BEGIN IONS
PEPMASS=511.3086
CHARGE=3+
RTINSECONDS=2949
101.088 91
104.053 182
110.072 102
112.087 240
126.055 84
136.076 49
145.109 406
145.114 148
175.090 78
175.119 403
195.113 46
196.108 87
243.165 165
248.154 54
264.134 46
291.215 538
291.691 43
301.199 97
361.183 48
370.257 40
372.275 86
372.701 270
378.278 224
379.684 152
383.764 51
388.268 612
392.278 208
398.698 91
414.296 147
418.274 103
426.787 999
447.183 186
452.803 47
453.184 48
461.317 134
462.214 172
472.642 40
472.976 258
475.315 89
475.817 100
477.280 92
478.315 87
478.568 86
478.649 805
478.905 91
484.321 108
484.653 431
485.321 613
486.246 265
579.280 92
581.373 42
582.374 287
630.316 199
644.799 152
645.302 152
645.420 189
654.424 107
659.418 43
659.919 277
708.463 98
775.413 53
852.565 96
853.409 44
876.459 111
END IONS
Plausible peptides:
#1 (+144.10)-LRPK(+144.10)S(+79.97)PPPK(+144.10) | very strong, 99%
Modified residues: an iTRAQ 4-plex tag on the N-terminus, an iTRAQ 4-plex tag on K4, phosphorylation on S5 and an iTRAQ 4-plex tag on K9 | Formula: C59[13C]9H119N17[15N]3O17P | Theoretical neutral mass: 1530.9013 Da | Precursor mass error: +1.8 ppm | Share of listed intensity explained: 48% | Backbone bonds with an ion: 6 of 8 | Stretches of unproven order: L1-R2, P3-K4
Fragment annotation:
* 112.087 = imm(R-NH3)
* 145.109 = cleaved tag
* 195.113 = int PP
* 243.165 = y3 2+
* 291.215 = y1
* 291.691 = y4 2+
* 370.257 = y2-H2O
* 383.764 = b4-NH3 2+
* 388.268 = y2
* 392.278 = b4 2+
* 414.296 = b2
* 426.787 = b5-H3PO4 2+
* 475.315 = b6-H3PO4 2+
* 475.817 = b6-H3PO4 2+ iso1
* 478.649 = precursor-H3PO4 3+
* 485.321 = y3
* 582.374 = y4
* 852.565 = b5-H3PO4

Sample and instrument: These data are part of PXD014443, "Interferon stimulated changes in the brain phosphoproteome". Organism(s): Mus musculus. Sample details: material: primary astrocytes; extract: singly phosphorylated peptides; fraction: 2. The peptides come from proteins digested with trypsin. Run on Q Exactive.